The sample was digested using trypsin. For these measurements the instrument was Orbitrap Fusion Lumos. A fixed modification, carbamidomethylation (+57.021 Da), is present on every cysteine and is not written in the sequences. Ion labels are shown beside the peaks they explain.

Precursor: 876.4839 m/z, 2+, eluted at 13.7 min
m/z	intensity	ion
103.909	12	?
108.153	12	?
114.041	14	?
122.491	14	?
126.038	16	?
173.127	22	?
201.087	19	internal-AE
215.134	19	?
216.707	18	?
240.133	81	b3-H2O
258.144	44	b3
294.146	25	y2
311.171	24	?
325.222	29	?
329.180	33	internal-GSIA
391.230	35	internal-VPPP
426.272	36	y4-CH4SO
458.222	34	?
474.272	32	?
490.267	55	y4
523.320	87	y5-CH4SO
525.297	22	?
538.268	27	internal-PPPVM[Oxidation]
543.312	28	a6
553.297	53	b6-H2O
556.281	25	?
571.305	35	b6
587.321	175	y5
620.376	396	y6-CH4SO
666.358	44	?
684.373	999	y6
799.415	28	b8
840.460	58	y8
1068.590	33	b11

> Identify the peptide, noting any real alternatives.
LGSIAEIDLGVPPPVM[Oxidation]K
Est. probability: 95%
Runners-up: none found